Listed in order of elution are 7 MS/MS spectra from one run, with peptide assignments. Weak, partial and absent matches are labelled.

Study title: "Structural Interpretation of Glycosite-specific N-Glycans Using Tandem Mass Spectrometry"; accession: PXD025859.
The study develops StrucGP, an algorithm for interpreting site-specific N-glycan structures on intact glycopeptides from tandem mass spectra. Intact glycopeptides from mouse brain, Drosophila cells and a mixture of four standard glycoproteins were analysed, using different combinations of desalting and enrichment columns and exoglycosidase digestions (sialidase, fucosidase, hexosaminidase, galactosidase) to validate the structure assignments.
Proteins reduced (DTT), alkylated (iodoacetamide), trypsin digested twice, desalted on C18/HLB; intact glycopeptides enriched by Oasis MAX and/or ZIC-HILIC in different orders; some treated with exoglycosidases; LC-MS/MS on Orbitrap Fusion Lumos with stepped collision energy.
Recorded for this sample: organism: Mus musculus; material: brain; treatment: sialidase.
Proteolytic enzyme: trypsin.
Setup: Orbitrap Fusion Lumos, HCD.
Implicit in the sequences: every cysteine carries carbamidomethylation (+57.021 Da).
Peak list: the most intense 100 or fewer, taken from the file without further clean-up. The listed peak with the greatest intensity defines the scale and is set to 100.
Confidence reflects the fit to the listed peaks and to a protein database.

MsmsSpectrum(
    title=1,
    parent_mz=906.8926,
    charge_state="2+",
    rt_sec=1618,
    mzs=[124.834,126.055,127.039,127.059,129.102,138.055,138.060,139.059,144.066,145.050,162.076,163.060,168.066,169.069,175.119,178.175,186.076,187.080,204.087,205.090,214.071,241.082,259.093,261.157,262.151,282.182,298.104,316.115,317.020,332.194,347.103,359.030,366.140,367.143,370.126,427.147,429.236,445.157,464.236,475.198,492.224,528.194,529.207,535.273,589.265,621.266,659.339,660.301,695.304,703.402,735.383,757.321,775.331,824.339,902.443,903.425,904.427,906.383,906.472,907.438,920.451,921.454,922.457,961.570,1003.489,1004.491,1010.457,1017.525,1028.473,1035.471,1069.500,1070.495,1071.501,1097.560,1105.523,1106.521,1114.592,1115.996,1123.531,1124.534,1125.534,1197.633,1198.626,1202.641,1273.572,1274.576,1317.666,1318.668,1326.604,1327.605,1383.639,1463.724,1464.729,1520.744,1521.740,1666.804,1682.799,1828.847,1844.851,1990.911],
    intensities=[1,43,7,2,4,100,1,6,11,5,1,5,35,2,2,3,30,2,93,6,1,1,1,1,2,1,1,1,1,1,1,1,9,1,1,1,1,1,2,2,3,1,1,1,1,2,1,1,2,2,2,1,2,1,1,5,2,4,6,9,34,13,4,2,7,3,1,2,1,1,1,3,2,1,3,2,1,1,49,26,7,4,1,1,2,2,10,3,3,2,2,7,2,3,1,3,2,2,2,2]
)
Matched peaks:
y1-18	129.10
HexNAc fragment	138.06
HexNAc fragment+i	139.06
HexNAc fragment	144.07
HexNAc-2H2O	168.07
HexNAc-2H2O+i	169.07
HexNAc-H2O	186.08
HexNAc-H2O+i	187.08
HexNAc	204.09
HexNAc+i	205.09
y2	261.16
b3-18	282.18
y3	332.19
HexHexNAc	366.14
HexHexNAc+i	367.14
b4	429.24
y4-17	475.20
y4	492.22
b5	589.27
y5	621.27
b6	660.30
Y0	920.45
Y0+i	921.45
Y0+2i	922.46
Y1	1123.53
Y1+i	1124.53
Y1+2i	1125.53
Y2	1326.60
Y2+i	1327.61
Match: LSVECAN(+892.32)K
Confidence in the match: high
Precursor mass error: +5.6 ppm | Share of listed intensity explained: 69% | Protein match: Synaptophysin (Syp, Q62277)

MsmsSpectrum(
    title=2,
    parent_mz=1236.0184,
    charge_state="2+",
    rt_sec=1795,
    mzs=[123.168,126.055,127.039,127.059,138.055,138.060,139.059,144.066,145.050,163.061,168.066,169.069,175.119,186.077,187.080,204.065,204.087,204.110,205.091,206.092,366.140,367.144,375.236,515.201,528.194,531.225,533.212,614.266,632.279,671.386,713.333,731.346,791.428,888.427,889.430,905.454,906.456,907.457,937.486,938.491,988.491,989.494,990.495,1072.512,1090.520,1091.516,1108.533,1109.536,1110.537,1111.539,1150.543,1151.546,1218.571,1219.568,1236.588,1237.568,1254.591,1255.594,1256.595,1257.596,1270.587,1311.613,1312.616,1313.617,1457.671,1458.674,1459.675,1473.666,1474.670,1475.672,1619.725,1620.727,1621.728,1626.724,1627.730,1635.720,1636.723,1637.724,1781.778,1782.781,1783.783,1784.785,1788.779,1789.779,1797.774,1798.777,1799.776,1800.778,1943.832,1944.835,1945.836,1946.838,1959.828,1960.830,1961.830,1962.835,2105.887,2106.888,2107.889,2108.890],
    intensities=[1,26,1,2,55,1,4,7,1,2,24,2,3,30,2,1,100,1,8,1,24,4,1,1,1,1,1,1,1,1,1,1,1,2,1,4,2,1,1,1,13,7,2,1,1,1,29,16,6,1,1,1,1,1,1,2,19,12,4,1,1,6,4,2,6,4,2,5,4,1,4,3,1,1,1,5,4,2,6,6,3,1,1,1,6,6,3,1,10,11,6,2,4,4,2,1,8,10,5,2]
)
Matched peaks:
HexNAc fragment	138.06
HexNAc fragment+i	139.06
HexNAc fragment	144.07
HexNAc-2H2O	168.07
HexNAc-2H2O+i	169.07
y1	175.12
HexNAc-H2O	186.08
HexNAc-H2O+i	187.08
HexNAc	204.09
HexNAc+i	205.09
HexNAc+2i	206.09
HexHexNAc	366.14
HexHexNAc+i	367.14
y3	375.24
Hex2HexNAc	528.19
b6	632.28
b7	731.35
Y0	905.45
Y0+i	906.46
Y0+2i	907.46
Y1	1108.53
Y1+i	1109.54
Y1+2i	1110.54
Y1+3i	1111.54
Y1+Fuc	1254.59
Y1+Fuc+i	1255.59
Y1+Fuc+2i	1256.60
Y1+Fuc+3i	1257.60
Y2	1311.61
Y2+i	1312.62
Y2+2i	1313.62
Y2+Fuc	1457.67
Y2+Fuc+i	1458.67
Y2+Fuc+2i	1459.68
Y3	1473.67
Y3+i	1474.67
Y3+2i	1475.67
Y4	1635.72
Y4+i	1636.72
Y4+2i	1637.72
Y5	1797.77
Y5+i	1798.78
Y5+2i	1799.78
Y5+3i	1800.78
Match: AMDNVTVR carrying about 1566 Da of N-glycan of unsettled composition
Confidence in the match: high

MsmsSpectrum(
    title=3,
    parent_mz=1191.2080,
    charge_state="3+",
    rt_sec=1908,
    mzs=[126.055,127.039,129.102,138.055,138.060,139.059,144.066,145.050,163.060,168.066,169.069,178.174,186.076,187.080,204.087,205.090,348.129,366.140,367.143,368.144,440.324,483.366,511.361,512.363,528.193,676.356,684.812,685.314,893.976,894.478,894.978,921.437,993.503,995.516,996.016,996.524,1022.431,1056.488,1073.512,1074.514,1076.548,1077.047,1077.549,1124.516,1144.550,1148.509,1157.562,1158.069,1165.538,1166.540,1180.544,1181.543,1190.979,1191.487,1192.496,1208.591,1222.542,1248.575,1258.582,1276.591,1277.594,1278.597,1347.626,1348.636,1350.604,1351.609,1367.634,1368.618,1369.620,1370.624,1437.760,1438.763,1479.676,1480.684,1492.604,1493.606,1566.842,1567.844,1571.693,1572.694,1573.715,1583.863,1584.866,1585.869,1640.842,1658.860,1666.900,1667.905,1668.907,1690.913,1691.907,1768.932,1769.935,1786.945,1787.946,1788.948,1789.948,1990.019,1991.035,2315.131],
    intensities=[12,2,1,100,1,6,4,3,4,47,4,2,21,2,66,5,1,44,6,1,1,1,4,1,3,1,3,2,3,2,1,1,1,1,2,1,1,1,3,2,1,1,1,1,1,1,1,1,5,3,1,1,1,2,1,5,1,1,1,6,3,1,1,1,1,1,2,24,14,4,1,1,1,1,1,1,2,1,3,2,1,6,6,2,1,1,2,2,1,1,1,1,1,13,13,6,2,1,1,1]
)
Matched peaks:
y1-18	129.10
HexNAc fragment	138.06
HexNAc fragment+i	139.06
HexNAc fragment	144.07
HexNAc-2H2O	168.07
HexNAc-2H2O+i	169.07
HexNAc-H2O	186.08
HexNAc-H2O+i	187.08
HexNAc	204.09
HexNAc+i	205.09
HexHexNAc	366.14
HexHexNAc+i	367.14
HexHexNAc+2i	368.14
b4	440.32
a5	483.37
b5	511.36
b5+i	512.36
Hex2HexNAc	528.19
Y1^2	893.98
Y1^2+i	894.48
Y1^2+2i	894.98
Y2^2	995.52
Y2^2+i	996.02
Y2^2+2i	996.52
y10-17	1056.49
y10	1073.51
y10+i	1074.51
Y3^2	1076.55
Y3^2+i	1077.05
Y3^2+2i	1077.55
y11	1144.55
Y4^2	1157.56
Y4^2+i	1158.07
b14	1437.76
b14+i	1438.76
Y0	1583.86
Y0+i	1584.87
Y0+2i	1585.87
Y1	1786.95
Y1+i	1787.95
Y1+2i	1788.95
Y1+3i	1789.95
Match: KVLVAPPSEEANTTK plus an N-glycan near 1988 Da; its composition is open
Confidence in the match: high

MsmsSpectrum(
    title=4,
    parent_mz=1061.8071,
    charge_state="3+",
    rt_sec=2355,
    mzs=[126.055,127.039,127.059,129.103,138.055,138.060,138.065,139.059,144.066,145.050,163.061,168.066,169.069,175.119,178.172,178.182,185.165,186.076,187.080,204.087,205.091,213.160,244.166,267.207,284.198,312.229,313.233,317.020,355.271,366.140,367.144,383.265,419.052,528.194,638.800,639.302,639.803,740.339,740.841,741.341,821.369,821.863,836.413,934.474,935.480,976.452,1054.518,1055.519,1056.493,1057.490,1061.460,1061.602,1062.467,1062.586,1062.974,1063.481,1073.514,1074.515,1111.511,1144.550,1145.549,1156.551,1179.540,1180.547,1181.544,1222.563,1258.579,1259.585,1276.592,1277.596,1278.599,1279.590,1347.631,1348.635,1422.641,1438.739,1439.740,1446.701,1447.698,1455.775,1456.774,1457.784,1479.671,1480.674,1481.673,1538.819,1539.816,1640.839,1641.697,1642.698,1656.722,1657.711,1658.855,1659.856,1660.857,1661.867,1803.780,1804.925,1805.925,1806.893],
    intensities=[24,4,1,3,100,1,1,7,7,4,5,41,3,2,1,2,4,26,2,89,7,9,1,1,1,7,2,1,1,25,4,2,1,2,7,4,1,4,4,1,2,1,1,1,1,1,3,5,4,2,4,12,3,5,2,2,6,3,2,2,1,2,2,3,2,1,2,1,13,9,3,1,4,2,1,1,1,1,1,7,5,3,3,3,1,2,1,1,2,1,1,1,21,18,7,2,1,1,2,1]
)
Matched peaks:
y1-18	129.10
HexNAc fragment	138.06
HexNAc fragment+i	139.06
HexNAc fragment	144.07
HexNAc-2H2O	168.07
HexNAc-2H2O+i	169.07
a2	185.17
HexNAc-H2O	186.08
HexNAc-H2O+i	187.08
HexNAc	204.09
HexNAc+i	205.09
b2	213.16
internal LVA	284.20
b3	312.23
b3+i	313.23
a4	355.27
HexHexNAc	366.14
HexHexNAc+i	367.14
b4	383.27
Hex2HexNAc	528.19
y10-17	1056.49
y10-17+i	1057.49
y10	1073.51
y10+i	1074.52
y11	1144.55
y11+i	1145.55
Y0	1455.78
Y0+i	1456.77
Y0+2i	1457.78
Y1	1658.86
Y1+i	1659.86
Y1+2i	1660.86
Y1+3i	1661.87
Y1+Fuc	1804.93
Y1+Fuc+i	1805.93
Match: VLVAPPSEEANTTK carrying about 1728 Da of N-glycan of unsettled composition
Confidence in the match: high

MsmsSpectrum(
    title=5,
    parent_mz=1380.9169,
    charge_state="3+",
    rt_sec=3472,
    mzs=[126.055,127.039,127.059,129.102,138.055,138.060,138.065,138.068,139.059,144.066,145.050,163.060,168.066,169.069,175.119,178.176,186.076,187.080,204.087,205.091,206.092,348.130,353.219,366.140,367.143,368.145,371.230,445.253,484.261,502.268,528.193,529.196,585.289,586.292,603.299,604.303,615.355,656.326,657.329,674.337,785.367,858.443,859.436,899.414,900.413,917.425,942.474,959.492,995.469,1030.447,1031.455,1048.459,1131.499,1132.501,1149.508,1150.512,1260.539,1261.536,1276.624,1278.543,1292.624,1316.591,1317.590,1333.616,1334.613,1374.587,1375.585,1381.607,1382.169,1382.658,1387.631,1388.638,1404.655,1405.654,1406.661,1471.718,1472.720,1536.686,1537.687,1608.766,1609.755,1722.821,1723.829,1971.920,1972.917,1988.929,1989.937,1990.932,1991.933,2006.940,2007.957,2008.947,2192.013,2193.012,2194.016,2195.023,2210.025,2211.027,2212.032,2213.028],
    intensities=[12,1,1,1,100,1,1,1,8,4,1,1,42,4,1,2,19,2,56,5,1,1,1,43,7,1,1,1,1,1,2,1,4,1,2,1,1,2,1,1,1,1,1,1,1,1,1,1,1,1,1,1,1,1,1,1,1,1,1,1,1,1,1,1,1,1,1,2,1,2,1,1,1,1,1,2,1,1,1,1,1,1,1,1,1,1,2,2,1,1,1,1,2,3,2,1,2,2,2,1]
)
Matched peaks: no assignments
Match: no peptide assigned

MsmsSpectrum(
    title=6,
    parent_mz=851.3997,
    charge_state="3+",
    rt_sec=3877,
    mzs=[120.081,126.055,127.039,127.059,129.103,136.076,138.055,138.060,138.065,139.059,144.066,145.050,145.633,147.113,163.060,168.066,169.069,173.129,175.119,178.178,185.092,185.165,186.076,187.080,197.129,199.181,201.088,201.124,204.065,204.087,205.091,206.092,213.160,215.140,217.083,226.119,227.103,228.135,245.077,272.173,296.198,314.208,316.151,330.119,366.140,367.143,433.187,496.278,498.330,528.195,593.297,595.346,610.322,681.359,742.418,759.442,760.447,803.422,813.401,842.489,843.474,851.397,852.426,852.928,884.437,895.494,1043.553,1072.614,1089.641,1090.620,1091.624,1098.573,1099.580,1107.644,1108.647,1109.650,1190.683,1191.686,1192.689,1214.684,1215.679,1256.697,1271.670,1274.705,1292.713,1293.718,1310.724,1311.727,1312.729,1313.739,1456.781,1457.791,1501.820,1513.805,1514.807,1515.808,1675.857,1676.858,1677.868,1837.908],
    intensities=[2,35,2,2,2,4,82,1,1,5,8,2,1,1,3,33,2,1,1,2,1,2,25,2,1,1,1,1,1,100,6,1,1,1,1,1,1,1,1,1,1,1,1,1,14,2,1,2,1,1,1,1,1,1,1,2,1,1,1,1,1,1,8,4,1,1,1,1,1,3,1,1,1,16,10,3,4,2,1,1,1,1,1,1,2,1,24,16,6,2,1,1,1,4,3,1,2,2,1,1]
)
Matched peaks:
immonium F	120.08
y1-18	129.10
HexNAc fragment	138.06
HexNAc fragment+i	139.06
HexNAc fragment	144.07
y1	147.11
HexNAc-2H2O	168.07
HexNAc-2H2O+i	169.07
a2	185.17
HexNAc-H2O	186.08
HexNAc-H2O+i	187.08
internal LT-18	197.13
HexNAc	204.09
HexNAc+i	205.09
HexNAc+2i	206.09
b2	213.16
internal LT	215.14
b3	314.21
HexHexNAc	366.14
HexHexNAc+i	367.14
y4	496.28
y5	610.32
b7-17	742.42
b7	759.44
b7+i	760.45
parent^3	851.40
Y0	1107.64
Y0+i	1108.65
Y0+2i	1109.65
Y1	1310.72
Y1+i	1311.73
Y1+2i	1312.73
Y1+3i	1313.74
Y1+Fuc	1456.78
Y1+Fuc+i	1457.79
Y2	1513.81
Y2+i	1514.81
Y2+2i	1515.81
Y3	1675.86
Y3+i	1676.86
Y3+2i	1677.87
Match: VLTLAN(+1444.53)FTTK
Confidence in the match: high
Precursor mass error: +3.9 ppm | Share of listed intensity explained: 77% | Protein match: Thy-1 membrane glycoprotein (Thy1, P01831)

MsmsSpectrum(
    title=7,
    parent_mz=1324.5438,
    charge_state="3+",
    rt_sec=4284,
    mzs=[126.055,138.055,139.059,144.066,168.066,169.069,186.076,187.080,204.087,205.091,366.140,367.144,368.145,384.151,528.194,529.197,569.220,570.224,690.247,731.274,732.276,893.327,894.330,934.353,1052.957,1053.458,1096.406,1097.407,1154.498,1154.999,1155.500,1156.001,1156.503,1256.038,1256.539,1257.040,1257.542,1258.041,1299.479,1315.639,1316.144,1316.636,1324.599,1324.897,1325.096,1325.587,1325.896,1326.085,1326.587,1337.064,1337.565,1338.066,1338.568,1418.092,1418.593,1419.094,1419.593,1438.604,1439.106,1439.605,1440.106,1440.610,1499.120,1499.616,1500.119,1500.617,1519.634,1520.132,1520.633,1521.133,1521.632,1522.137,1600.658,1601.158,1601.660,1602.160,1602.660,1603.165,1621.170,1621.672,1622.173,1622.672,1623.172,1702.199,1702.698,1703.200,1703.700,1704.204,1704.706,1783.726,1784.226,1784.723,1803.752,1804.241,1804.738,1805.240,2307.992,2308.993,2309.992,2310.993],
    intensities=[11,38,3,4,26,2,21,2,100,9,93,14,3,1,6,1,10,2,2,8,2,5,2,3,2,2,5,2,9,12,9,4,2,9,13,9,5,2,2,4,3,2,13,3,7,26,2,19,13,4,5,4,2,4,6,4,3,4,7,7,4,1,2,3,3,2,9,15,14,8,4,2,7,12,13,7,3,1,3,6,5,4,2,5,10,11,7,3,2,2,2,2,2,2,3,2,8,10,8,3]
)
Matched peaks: no assignments
Match: no peptide assigned